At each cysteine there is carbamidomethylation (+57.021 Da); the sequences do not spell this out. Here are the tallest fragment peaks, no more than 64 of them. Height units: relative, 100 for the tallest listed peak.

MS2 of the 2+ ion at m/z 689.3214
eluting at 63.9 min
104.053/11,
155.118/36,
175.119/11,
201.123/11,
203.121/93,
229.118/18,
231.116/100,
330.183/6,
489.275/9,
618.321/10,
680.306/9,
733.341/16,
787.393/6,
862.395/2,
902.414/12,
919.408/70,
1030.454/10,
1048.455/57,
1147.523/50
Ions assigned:
mz,ion
104.053,immonium M
175.119,y1
201.123,internal VE-CO
203.121,a2
229.118,internal VE
231.116,b2
330.183,b3
489.275,y4
618.321,y5
680.306,parent-H2O^2+
733.341,y6
862.395,y7
919.408,y8
1030.454,y9-H2O
1048.455,y9
1147.523,y10
Top candidate: VMVEGEDESQVR, firm, 99%
Modifications: none; Chemical formula: C55H92N16O23S; Theoretical neutral mass: 1376.6242 Da; Protein: Phosphoglucosamine mutase (glmM, Q88DV3); Position in protein: 420-431; Taxon: Pseudomonas putida; Neutral mass: 1376.628 Da; Order not shown by the fragments: V1-M2, S9-V11

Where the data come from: Species: Pseudomonas putida KT2440. Conditions of this sample: strain: PaW85 (KT2440 isogenic); material: whole cells; genotype: truA deletion; medium: M9 glucose + casamino acids; time: mid-log phase. The digesting enzyme was trypsin. Acquisition instrument: LTQ Orbitrap XL.